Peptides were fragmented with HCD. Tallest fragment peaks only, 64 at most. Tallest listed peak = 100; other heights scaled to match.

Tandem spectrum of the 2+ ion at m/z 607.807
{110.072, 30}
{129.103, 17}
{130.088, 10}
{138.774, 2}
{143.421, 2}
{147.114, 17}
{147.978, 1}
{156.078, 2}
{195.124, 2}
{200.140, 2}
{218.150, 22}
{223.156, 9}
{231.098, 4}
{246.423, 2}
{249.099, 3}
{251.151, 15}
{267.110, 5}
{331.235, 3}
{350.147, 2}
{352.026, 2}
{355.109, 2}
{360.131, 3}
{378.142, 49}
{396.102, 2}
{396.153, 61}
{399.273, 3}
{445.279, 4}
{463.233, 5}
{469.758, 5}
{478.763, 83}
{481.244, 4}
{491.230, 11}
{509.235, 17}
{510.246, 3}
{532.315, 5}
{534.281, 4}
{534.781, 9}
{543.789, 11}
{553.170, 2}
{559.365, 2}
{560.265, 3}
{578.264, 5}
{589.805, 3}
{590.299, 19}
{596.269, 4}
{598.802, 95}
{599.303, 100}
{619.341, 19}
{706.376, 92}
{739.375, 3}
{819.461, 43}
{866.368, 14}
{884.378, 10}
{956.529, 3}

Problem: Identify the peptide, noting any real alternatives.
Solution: EEHLSSSGGLAK
P(correct): 99%

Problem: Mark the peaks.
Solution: y_1 = 147.114 | y_2 = 218.150 | y_3 = 331.235 | y_5 = 445.279 | y_6 = 532.315 | y_7 = 619.341 | y_8 = 706.376 | y_9 = 819.461 | y_10^2+ = 478.763 | b_3 = 396.153 | b_4 = 509.235 | b_5 = 596.269 | b_9 = 884.378 | y_1-H2O = 129.103 | y_1-NH3 = 130.088 | y_2-H2O = 200.140 | y_10-H2O^2+ = 469.758 | y_11-H2O^2+ = 534.281 | b_3-H2O = 378.142 | b_4-H2O = 491.230 | b_5-H2O = 578.264 | b_9-H2O = 866.368 | a_2 = 231.098 | a_4 = 481.244 | parent-H2O^2+ = 598.802 | int. HL-CO = 223.156 | int. EH-H2O = 249.099 | int. HL = 251.151 | int. EH = 267.110 | imm(H) = 110.072 | parent-H2O^2+ 13C = 599.303